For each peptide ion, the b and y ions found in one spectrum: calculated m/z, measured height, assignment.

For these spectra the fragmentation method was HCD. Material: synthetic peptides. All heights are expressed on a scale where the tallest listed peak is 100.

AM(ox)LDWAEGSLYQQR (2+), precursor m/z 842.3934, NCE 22
175.1190	11	y1
219.0798	51	b2
303.1775	22	y2
332.1638	20	b3
431.2361	38	y3
447.1908	46	b4
594.2994	46	y4
619.3016	4	y10++
633.2701	42	b5
676.8151	1	y11++
704.3073	42	b6
707.3835	25	y5
733.3572	17	y12++
794.4155	22	y6
806.8749	5	y13++
851.4370	100	y7
890.3713	8	b8
977.4033	11	b9
980.4796	89	y8
1051.5167	96	y9
1090.4874	10	b10
1237.5961	50	y10
1253.5507	12	b11
1352.6229	37	y11
1381.6093	7	b12
1465.7070	32	y12
1509.6678	5	b13

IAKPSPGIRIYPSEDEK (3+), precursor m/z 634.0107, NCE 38
147.1128	71	y1
185.1284	13	b2
276.1554	71	y2
391.1823	32	y3
520.2249	8	y4
607.2570	8	y5
653.8355	4	y11++
702.3619	70	y12++
704.3098	43	y6
745.8779	33	y13++
794.4043	100	y14++
858.4518	10	y15++
867.3730	8	y7
980.4571	4	y8
1136.5582	4	y9
1306.6637	9	y11
1403.7166	33	y12
1490.7485	12	y13
1587.8013	10	y14

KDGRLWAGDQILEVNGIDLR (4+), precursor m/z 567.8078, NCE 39
175.1190	36	y1
244.1292	3	b2
288.2030	100	y2
378.7112	1	b6++
403.2299	22	y3
414.2298	4	b7++
442.7405	4	b8++
457.2518	4	b4
458.2484	1	y8++
500.2540	36	b9++
516.3140	7	y4
564.2833	84	b10++
570.3358	2	b5
573.3355	30	y5
620.8253	31	b11++
677.3673	5	b12++
687.3784	47	y6
741.8886	4	b13++
756.4152	9	b6
786.4468	21	y7
827.4523	4	b7
915.4894	19	y8
999.5007	16	b9
1028.5735	4	y9
1127.5592	11	b10
1240.6433	3	b11

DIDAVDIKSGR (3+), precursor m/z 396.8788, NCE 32
175.1190	13	y1
224.1373	5	y4++
229.1183	12	b2
232.1404	5	y2
280.6794	23	y5++
319.1725	51	y3
338.1928	23	y6++
344.1452	4	b3
387.7271	24	y7++
415.1823	2	b4
423.2456	15	y8++
447.2674	79	y4
480.7591	24	y9++
514.2507	1	b5
560.3515	58	y5
675.3784	100	y6
774.4468	19	y7
845.4839	1	y8